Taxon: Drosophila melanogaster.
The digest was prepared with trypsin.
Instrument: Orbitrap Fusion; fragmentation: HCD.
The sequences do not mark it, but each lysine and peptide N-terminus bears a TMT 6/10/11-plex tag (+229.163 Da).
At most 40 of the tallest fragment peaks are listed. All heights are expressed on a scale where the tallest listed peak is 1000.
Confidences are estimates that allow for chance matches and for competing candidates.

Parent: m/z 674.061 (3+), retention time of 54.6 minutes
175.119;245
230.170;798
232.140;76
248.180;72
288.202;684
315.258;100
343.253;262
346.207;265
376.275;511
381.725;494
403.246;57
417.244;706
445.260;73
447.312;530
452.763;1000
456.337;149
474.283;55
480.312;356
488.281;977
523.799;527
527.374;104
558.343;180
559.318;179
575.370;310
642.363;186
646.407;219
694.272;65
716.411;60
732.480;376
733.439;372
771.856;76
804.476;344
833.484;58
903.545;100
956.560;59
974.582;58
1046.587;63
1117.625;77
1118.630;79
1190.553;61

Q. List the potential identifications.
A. LHPNAAAAAAVASAQAK
Est. probability: 0.99

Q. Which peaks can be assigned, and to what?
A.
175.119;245 [?]
230.170;798 [whole tag]
232.140;76 [?]
248.180;72 [?]
288.202;684 [?]
315.258;100 [a1]
343.253;262 [b1]
346.207;265 [b4++]
376.275;511 [y1]
381.725;494 [b5++]
403.246;57 [?]
417.244;706 [b6++]
445.260;73 [?]
447.312;530 [y2]
452.763;1000 [b7++]
456.337;149 [?]
474.283;55 [?]
480.312;356 [b2]
488.281;977 [b8++]
523.799;527 [b9++]
527.374;104 [?]
558.343;180 [y3-NH3]
559.318;179 [b10++]
575.370;310 [y3]
642.363;186 [?]
646.407;219 [y4]
694.272;65 [?]
716.411;60 [y5-NH3]
732.480;376 [?]
733.439;372 [y5]
771.856;76 [?]
804.476;344 [y6]
833.484;58 [b6]
903.545;100 [y7]
956.560;59 [?]
974.582;58 [y8]
1046.587;63 [b9]
1117.625;77 [b10]
1118.630;79 [b10 isotope]
1190.553;61 [?]

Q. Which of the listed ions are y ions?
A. y1, y2, y3, y4, y5, y6, y7 and y8.

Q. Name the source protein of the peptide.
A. Homeotic protein female sterile (fs(1)h, P13709), residues 1611 to 1627.